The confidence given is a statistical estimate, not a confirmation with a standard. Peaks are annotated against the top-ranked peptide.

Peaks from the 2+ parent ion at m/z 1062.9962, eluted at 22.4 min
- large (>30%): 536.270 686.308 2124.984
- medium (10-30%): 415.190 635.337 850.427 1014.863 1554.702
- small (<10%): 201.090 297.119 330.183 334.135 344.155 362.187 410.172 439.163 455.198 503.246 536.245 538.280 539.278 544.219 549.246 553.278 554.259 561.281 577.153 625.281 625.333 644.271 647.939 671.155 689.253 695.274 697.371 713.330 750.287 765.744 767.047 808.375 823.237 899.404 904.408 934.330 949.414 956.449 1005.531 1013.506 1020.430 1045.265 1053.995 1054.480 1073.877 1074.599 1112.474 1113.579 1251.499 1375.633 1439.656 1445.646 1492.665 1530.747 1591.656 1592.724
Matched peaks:
y(4)	536.270
y(5)	635.337
y(7)	850.427
y(8)	1013.506
y(12)	1439.656
y(13)	1554.702
b(3)	344.155
b(4)	415.190
b(7)	686.308
b(11)	1112.474
b(6)-H2O	553.278
b(6)-NH3	554.259
precursor-H2O(2+)	1053.995
precursor-NH3(2+)	1054.480
Likeliest peptide: TNQAGVDPDDVYSQVPYEK
Est. probability: 90%
Modified residues: none; Theoretical neutral mass: 2123.9647 Da; Precursor error: +6.2 ppm; Bond coverage: 8 of 18; Precursor neutral mass: 2123.978 Da; Order taken from the database: T1-Q3, G5-V6, P8-V11, S13-Q14, P16-K19

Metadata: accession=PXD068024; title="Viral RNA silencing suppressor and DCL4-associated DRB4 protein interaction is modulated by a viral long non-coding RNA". Species: Nicotiana benthamiana. Sample conditions: material: leaf; treatment: TurboID-EYFP-p14 (bait); extract: streptavidin enrichment of biotinylated proteins; dose: 200 µM biotin; time: 40 h post-infiltration plus 6 h biotin; method: timsTOF Pro 2, DDA. Digestion was done with trypsin.